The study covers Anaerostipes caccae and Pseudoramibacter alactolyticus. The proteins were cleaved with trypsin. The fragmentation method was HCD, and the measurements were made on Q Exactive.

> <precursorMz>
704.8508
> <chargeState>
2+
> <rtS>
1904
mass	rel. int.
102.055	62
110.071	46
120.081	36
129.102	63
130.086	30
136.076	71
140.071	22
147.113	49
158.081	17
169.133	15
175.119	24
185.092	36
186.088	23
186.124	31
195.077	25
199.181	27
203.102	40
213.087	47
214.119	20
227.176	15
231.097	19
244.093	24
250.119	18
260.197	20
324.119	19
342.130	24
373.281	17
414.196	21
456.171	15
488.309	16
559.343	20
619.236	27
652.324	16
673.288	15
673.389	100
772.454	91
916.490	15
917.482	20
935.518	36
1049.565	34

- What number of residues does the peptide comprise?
  Residues: 12.

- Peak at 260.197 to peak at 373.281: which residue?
  Taking the difference yields 113.084, in agreement with leucine or isoleucine (L/I), residue mass 113.084.

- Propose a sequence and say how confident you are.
  ETENYVNADLLK
Match confidence: confident, 99%
Competing matches: none found

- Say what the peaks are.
  102.055 is a1 | 129.102 is y1-H2O | 130.086 is y1-NH3 | 136.076 is immonium Y | 147.113 is y1 | 186.088 is internal NA | 186.124 is internal VN-CO | 199.181 is internal LL-CO | 203.102 is a2 | 213.087 is b2-H2O | 214.119 is internal VN | 227.176 is internal LL | 231.097 is b2 | 244.093 is internal EN | 260.197 is y2 | 342.130 is b3-H2O | 373.281 is y3 | 414.196 is internal NADL | 456.171 is b4-H2O | 488.309 is y4 | 559.343 is y5 | 619.236 is b5-H2O | 673.389 is y6 | 772.454 is y7 | 935.518 is y8 | 1049.565 is y9

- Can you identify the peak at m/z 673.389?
  The peak at m/z 673.389 is assigned to y6, which represents the last 6 residues (NADLLK), charge 1+.

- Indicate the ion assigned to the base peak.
  The identity of the m/z 673.389 peak is y6: the last 6 residues (NADLLK), charge 1+.